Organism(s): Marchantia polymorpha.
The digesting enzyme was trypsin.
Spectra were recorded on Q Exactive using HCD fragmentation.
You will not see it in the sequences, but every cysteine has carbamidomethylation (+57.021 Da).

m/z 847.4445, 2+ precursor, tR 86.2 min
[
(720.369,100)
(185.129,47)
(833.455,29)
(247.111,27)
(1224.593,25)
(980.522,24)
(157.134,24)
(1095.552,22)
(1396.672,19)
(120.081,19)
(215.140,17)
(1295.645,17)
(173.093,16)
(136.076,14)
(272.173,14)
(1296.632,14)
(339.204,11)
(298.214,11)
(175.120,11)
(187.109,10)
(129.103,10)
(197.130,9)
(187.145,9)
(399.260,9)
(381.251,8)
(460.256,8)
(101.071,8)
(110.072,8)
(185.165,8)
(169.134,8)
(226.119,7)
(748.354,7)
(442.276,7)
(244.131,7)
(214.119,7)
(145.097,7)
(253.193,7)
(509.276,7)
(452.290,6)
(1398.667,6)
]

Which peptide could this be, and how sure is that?
1. ALITAEDFLPYSTPR 0.99

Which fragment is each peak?
Imm-F = 120.081, Imm-Y = 136.076, internal TA-CO = 145.097, a2+ = 157.134, internal TA = 173.093, y1+ = 175.120, b2+ = 185.129, internal IT-CO = 187.145, internal IT-H2O = 197.130, internal IT = 215.140, y2+ = 272.173, b3+ = 298.214, b4-H2O+ = 381.251, b4+ = 399.260, b5-H2O+ = 452.290, y4+ = 460.256, y6+ = 720.369, y7+ = 833.455, y8+ = 980.522, y9+ = 1095.552, y10+ = 1224.593, y12+ = 1396.672

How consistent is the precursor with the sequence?
Calculation gives m/z 847.4434, hence an error of +1.3 ppm.

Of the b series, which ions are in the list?
b2, b3 and b4.